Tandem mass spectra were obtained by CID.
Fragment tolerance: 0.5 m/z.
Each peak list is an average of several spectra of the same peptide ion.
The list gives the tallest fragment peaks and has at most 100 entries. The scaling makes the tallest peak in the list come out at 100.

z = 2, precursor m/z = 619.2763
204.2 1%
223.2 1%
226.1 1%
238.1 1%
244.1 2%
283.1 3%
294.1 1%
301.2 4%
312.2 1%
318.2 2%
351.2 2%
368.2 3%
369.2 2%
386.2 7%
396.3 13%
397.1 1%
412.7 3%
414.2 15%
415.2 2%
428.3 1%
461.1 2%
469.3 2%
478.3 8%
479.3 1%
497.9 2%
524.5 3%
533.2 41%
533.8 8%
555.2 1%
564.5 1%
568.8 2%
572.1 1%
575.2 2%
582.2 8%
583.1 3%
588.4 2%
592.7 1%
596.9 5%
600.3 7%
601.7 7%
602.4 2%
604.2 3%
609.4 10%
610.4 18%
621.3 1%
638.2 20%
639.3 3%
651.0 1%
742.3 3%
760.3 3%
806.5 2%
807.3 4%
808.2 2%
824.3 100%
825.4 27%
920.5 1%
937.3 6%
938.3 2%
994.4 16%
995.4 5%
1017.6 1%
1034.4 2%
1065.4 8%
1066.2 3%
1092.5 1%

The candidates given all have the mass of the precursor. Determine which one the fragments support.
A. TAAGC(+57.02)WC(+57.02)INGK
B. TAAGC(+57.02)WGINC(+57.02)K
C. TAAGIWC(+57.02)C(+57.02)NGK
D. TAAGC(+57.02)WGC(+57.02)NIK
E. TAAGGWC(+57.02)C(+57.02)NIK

C. Matched b and y ions per candidate: 15 for A, 11 for B, 20 for C, 11 for D and 10 for E.

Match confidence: 99%
Peak annotations: 283.1 = b4-H2O, 318.2 = y3, 386.2 = a5, 396.3 = b5-H2O, 397.1 = b5-H2O+i, 412.7 = y6^2, 414.2 = b5, 415.2 = b5+i, 478.3 = y4, 479.3 = y4+i, 533.2 = y9^2, 582.2 = b6-H2O, 583.1 = b6-H2O+i, 600.3 = b6, 610.4 = prec-H2O^2, 638.2 = y5, 639.3 = y5+i, 742.3 = b7-H2O, 760.3 = b7, 807.3 = y6-NH3, 808.2 = y6-NH3+i, 824.3 = y6, 825.4 = y6+i, 937.3 = y7, 938.3 = y7+i, 994.4 = y8, 995.4 = y8+i, 1034.4 = b9, 1065.4 = y9